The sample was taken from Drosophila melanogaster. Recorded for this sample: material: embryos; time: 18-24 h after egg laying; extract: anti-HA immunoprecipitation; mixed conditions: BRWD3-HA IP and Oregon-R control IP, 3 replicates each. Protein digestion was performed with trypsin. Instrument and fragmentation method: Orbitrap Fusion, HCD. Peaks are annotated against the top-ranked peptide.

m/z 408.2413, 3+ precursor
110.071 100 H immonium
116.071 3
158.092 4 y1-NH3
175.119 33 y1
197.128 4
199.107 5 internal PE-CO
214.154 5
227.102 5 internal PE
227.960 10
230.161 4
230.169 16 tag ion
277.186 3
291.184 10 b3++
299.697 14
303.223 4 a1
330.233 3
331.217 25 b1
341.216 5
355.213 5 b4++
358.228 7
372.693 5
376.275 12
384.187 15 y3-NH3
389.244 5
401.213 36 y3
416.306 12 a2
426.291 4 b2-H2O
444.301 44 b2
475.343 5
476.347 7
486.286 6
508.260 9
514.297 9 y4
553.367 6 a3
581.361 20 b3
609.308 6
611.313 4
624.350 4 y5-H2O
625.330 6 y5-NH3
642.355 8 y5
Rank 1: [+229.1629]-TLHQIPER (near certain, 99%)
Chemical formula: C51[13C]4H92N15[15N]O15; Precursor error: -1.0 ppm; Matched intensity: 76%; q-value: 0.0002; Protein: N(Alpha)-acetyltransferase 15/16, isoform A (Naa15-16, Q9VWI2); Residues: 331-338; Taxon: Drosophila melanogaster